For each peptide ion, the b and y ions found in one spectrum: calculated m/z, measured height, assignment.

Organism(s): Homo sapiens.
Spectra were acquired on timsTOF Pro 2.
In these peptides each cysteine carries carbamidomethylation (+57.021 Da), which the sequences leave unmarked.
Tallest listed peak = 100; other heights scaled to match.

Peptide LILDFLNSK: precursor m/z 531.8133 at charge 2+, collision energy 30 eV
340.259 (7) (b_3)
348.188 (16) (y_3)
455.286 (4) (b_4)
461.272 (8) (y_4)
608.340 (18) (y_5)
723.367 (30) (y_6)
829.482 (8) (b_7)
836.451 (100) (y_7)
949.535 (10) (y_8)

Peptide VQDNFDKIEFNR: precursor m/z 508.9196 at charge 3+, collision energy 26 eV
228.134 (37) (b_2)
436.230 (25) (y_3)
457.204 (16) (b_4)
461.243 (34) (y_7^2)
534.777 (78) (y_8^2)
565.273 (65) (y_4)
591.799 (26) (y_9^2)
649.312 (100) (y_10^2)
678.357 (30) (y_5)
713.341 (73) (y_11^2)
719.299 (29) (b_6)
806.452 (20) (y_6)
921.479 (5) (y_7)
960.479 (15) (b_8)
1068.547 (5) (y_8)

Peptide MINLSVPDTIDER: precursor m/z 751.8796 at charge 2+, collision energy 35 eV
245.132 (8) (b_2)
304.162 (5) (y_2)
359.175 (33) (b_3)
419.188 (10) (y_3)
472.259 (10) (b_4)
559.291 (10) (b_5)
633.320 (8) (y_5)
658.359 (2) (b_6)
748.347 (1) (y_6)
845.400 (100) (y_7)
870.439 (1) (b_8)
944.468 (10) (y_8)
971.487 (1) (b_9)
1031.500 (39) (y_9)
1144.584 (8) (y_10)
1258.627 (6) (y_11)

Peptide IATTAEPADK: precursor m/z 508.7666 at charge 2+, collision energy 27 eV
430.230 (57) (y_4)
559.272 (57) (y_5)
587.304 (73) (b_6)
630.309 (100) (y_6)
731.357 (95) (y_7)
832.405 (89) (y_8)
870.420 (39) (b_9)
903.442 (73) (y_9)

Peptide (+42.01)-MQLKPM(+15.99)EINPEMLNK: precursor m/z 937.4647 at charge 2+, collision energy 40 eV
302.117 (66) (b_2)
415.201 (100) (b_3)
505.280 (96) (y_4)
543.296 (91) (b_4)
640.349 (60) (b_5)
731.376 (53) (y_6)
845.419 (87) (y_7)
958.503 (16) (y_8)
1029.511 (35) (b_8)
1234.581 (16) (y_10)
1331.633 (60) (y_11)
1369.649 (60) (b_11)
1572.812 (78) (y_13)
1613.774 (34) (b_13)

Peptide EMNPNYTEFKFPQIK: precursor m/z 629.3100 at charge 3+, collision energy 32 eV
261.090 (29) (b_2)
375.133 (30) (b_3)
388.255 (40) (y_3)
454.274 (36) (y_7^2)
472.186 (23) (b_4)
485.308 (64) (y_4)
569.319 (51) (y_9^2)
632.377 (26) (y_5)
650.850 (43) (y_10^2)
707.872 (57) (y_11^2)
756.398 (100) (y_12^2)
760.472 (27) (y_6)
813.420 (54) (y_13^2)
878.940 (27) (y_14^2)
907.540 (13) (y_7)
1036.583 (25) (y_8)
1137.630 (21) (y_9)
1300.694 (23) (y_10)
1414.737 (12) (y_11)